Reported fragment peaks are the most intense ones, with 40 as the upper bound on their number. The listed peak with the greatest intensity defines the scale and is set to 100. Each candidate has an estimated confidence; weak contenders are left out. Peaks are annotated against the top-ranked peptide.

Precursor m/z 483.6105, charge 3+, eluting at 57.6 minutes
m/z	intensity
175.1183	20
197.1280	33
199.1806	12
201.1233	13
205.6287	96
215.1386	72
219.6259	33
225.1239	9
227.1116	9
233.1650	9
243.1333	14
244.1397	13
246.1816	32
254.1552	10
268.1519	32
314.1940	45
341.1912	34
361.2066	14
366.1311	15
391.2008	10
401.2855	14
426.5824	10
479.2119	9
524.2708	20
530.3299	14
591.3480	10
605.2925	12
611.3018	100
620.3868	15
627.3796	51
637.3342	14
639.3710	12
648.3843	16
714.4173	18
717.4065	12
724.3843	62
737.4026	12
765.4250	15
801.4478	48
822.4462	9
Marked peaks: 175.1183 y1, 401.2855 y3, 530.3299 y4, 627.3796 y5, 314.1940 y5²⁺, 714.4173 y6, 801.4478 y7, 244.1397 b2, 341.1912 b3, 219.6259 b4²⁺, 268.1519 b5²⁺, 648.3843 b6, 822.4462 b8, 227.1116 b2-NH3, 717.4065 b7-H2O, 620.3868 a6, 611.3018 PISSPE internal
Proposed peptide: SRPPPISSPEILR
Probability correct: 99%
Calculated mass: 1447.8147 Da
Bonds covered: 10 of 12
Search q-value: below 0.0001
Measured neutral mass: 1447.810 Da
Residues the ladder does not order: S1-R2

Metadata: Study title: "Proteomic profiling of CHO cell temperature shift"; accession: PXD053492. The sample under study is from Cricetulus griseus. Proteins were proteolysed with trypsin. Recorded with HCD fragmentation (instrument: Orbitrap Eclipse).